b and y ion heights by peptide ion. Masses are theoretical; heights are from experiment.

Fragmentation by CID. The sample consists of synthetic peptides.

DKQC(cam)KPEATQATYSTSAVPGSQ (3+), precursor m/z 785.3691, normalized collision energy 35
1. 234.1084 (int. 1) y2+
2. 244.1292 (int. 1) b2+
3. 291.1299 (int. 1) y3+
4. 372.1878 (int. 1) b3+
5. 379.1867 (int. 1) b6++
6. 388.1827 (int. 19) y4+
7. 479.2266 (int. 1) b8++
8. 487.2511 (int. 1) y5+
9. 529.7504 (int. 1) b9++
10. 532.2184 (int. 1) b4+
11. 558.2882 (int. 1) y6+
12. 593.7797 (int. 1) b10++
13. 629.2982 (int. 1) b11++
14. 645.3203 (int. 1) y7+
15. 660.3134 (int. 1) b5+
16. 679.8221 (int. 1) b12++
17. 746.3679 (int. 1) y8+
18. 761.3538 (int. 1) b13++
19. 804.8698 (int. 1) b14++
20. 833.4000 (int. 1) y9+
21. 855.3936 (int. 1) b15++
22. 886.4088 (int. 1) b7+
23. 934.4282 (int. 3) b17++
24. 957.4459 (int. 1) b8+
25. 983.9624 (int. 100) b18++
26. 991.9598 (int. 1) y19++
27. 996.4633 (int. 1) y10+
28. 1055.9891 (int. 1) y20++
29. 1058.4935 (int. 1) b9+
30. 1097.5110 (int. 1) y11+
31. 1104.5155 (int. 6) b21++
32. 1168.5481 (int. 1) y12+
33. 1186.5521 (int. 1) b10+
34. 1257.5892 (int. 1) b11+
35. 1296.6067 (int. 1) y13+
36. 1358.6368 (int. 1) b12+
37. 1397.6543 (int. 1) y14+
38. 1468.6914 (int. 1) y15+
39. 1521.7002 (int. 1) b13+
40. 1608.7323 (int. 1) b14+

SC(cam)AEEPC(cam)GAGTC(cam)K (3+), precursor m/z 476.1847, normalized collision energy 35
1. 147.1128 (int. 1) y1+
2. 233.1099 (int. 1) y4++
3. 248.0699 (int. 21) b2+
4. 297.1392 (int. 5) y6++
5. 319.1071 (int. 13) b3+
6. 377.1545 (int. 7) y7++
7. 408.1911 (int. 8) y3+
8. 425.6809 (int. 31) y8++
9. 448.1497 (int. 42) b4+
10. 465.2126 (int. 38) y4+
11. 490.2022 (int. 7) y9++
12. 536.2497 (int. 17) y5+
13. 554.7235 (int. 2) y10++
14. 577.1923 (int. 100) b5+
15. 590.2421 (int. 18) y11++
16. 593.2712 (int. 38) y6+
17. 670.2574 (int. 3) y12++
18. 674.2450 (int. 7) b6+
19. 753.3018 (int. 1) y7+
20. 834.2757 (int. 22) b7+
21. 850.3546 (int. 1) y8+
22. 891.2971 (int. 12) b8+
23. 962.3342 (int. 1) b9+

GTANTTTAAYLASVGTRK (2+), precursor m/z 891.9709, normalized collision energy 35
1. 303.2139 (int. 6) y2+
2. 344.1565 (int. 4) b4+
3. 404.2616 (int. 3) y3+
4. 445.2041 (int. 14) b5+
5. 461.2831 (int. 44) y4+
6. 533.3062 (int. 4) y10++
7. 546.2518 (int. 6) b6+
8. 560.3515 (int. 25) y5+
9. 619.3486 (int. 12) y12++
10. 647.2995 (int. 70) b7+
11. 647.3835 (int. 70) y6+
12. 669.8724 (int. 12) y13++
13. 718.3366 (int. 100) b8+
14. 718.4206 (int. 100) y7+
15. 720.3963 (int. 59) y14++
16. 789.3737 (int. 13) b9+
17. 812.9363 (int. 32) y16++
18. 831.5047 (int. 77) y8+
19. 863.4601 (int. 39) y17++
20. 952.4371 (int. 13) b10+
21. 994.5680 (int. 57) y9+
22. 1065.5211 (int. 57) b11+
23. 1065.6051 (int. 57) y10+
24. 1136.5582 (int. 44) b12+
25. 1136.6422 (int. 44) y11+
26. 1223.5902 (int. 8) b13+
27. 1237.6899 (int. 35) y12+
28. 1322.6587 (int. 5) b14+
29. 1338.7375 (int. 25) y13+
30. 1379.6802 (int. 4) b15+
31. 1439.7853 (int. 7) y14+
32. 1480.7278 (int. 1) b16+
33. 1636.8290 (int. 2) b17+

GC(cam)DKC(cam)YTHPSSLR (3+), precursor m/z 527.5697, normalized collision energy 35
1. 175.1190 (int. 1) y1+
2. 188.1212 (int. 1) y3++
3. 218.0594 (int. 3) b2+
4. 231.0943 (int. 1) b4++
5. 280.1635 (int. 14) y5++
6. 288.2030 (int. 1) y2+
7. 311.1096 (int. 1) b5++
8. 333.0863 (int. 2) b3+
9. 348.6930 (int. 6) y6++
10. 375.2350 (int. 3) y3+
11. 399.2169 (int. 1) y7++
12. 443.1651 (int. 2) b7++
13. 461.1813 (int. 1) b4+
14. 462.2671 (int. 11) y4+
15. 480.7485 (int. 7) y8++
16. 511.6946 (int. 33) b8++
17. 559.3198 (int. 100) y5+
18. 560.2209 (int. 34) b9++
19. 560.7639 (int. 34) y9++
20. 603.7369 (int. 1) b10++
21. 621.2119 (int. 1) b5+
22. 624.8113 (int. 15) y10++
23. 647.2530 (int. 1) b11++
24. 682.3248 (int. 27) y11++
25. 696.3787 (int. 6) y6+
26. 703.7950 (int. 2) b12++
27. 762.3401 (int. 1) y12++
28. 784.2753 (int. 3) b6+
29. 797.4265 (int. 2) y7+
30. 885.3229 (int. 11) b7+
31. 960.4897 (int. 1) y8+
32. 1022.3818 (int. 6) b8+
33. 1120.5204 (int. 1) y9+
34. 1406.5828 (int. 1) b12+

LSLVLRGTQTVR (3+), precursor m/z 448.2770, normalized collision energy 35
1. 175.1190 (int. 1) y1+
2. 188.1212 (int. 1) y3++
3. 201.1234 (int. 9) b2+
4. 252.1505 (int. 1) y4++
5. 274.1874 (int. 1) y2+
6. 302.6743 (int. 1) y5++
7. 314.2074 (int. 2) b3+
8. 331.1850 (int. 1) y6++
9. 341.7342 (int. 1) b6++
10. 370.2449 (int. 1) b7++
11. 375.2350 (int. 2) y3+
12. 409.2356 (int. 3) y7++
13. 413.2758 (int. 4) b4+
14. 420.7687 (int. 1) b8++
15. 465.7776 (int. 27) y8++
16. 484.7980 (int. 1) b9++
17. 503.2936 (int. 1) y4+
18. 515.3118 (int. 23) y9++
19. 526.3599 (int. 1) b5+
20. 535.3218 (int. 1) b10++
21. 571.8538 (int. 100) y10++
22. 584.8561 (int. 1) b11++
23. 604.3413 (int. 1) y5+
24. 615.3699 (int. 34) y11++
25. 661.3628 (int. 1) y6+
26. 682.4610 (int. 1) b6+
27. 739.4825 (int. 1) b7+
28. 840.5302 (int. 1) b8+
29. 968.5887 (int. 1) b9+